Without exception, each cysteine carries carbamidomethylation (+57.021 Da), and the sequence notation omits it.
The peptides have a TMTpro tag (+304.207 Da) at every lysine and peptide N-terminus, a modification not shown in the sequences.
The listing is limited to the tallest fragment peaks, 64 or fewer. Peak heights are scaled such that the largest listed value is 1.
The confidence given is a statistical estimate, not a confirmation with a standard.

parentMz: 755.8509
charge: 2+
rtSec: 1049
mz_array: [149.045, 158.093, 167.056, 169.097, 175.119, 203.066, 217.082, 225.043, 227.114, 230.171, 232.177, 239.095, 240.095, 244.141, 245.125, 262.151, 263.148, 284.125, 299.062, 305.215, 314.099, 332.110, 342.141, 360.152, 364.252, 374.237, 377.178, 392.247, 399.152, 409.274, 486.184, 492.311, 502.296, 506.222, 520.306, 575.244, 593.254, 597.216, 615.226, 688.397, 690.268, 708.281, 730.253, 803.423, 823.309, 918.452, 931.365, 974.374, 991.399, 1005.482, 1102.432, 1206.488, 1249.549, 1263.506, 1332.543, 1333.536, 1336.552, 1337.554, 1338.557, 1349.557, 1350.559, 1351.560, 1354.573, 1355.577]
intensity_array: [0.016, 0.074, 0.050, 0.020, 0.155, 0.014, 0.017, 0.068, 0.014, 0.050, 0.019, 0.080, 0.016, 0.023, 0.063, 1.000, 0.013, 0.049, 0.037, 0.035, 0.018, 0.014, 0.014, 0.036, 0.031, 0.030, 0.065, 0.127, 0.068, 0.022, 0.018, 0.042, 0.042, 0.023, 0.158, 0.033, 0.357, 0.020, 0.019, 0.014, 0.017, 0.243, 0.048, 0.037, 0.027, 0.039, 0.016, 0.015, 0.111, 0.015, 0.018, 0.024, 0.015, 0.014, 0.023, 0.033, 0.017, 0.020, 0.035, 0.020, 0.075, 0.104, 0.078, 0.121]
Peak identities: {"175.12": "y1", "262.15": "y2", "377.18": "y3", "506.22": "y4", "593.25": "y5", "708.28": "y6", "823.31": "y7", "991.40": "y9", "392.25": "b1", "520.31": "b2", "688.40": "b4", "803.42": "b5", "918.45": "b6", "1005.48": "b7", "1249.55": "b9", "158.09": "y1-NH3", "244.14": "y2-H2O", "245.13": "y2-NH3", "360.15": "y3-NH3", "575.24": "y5-H2O", "690.27": "y6-H2O", "974.37": "y9-NH3", "1102.43": "y10-NH3", "502.30": "b2-H2O", "364.25": "a1", "492.31": "a2", "169.10": "internal PA", "203.07": "internal DS", "217.08": "internal SE", "284.13": "internal PAD", "314.10": "internal DSE-H2O", "332.11": "internal DSE", "399.15": "internal PADD", "486.18": "internal PADDS", "615.23": "internal PADDSE", "305.22": "cleaved tag"}
Rank 1: SQPADDSEDSR
Probability correct: 99%
Chemical formula: C53[13C]7H96N16[15N]2O27
Monoisotopic mass: 1509.6868 Da
Bonds covered: 9 of 10
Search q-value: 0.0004
Residues the ladder does not order: P3-A4

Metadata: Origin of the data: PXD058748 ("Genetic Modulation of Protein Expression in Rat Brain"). Source organism: Rattus norvegicus. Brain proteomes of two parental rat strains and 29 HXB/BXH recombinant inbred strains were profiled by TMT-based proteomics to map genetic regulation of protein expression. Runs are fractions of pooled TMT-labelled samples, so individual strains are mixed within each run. Sample conditions: material: whole brain. Protein cleavage by trypsin. The fragmentation method was HCD, and the measurements were made on Orbitrap Fusion.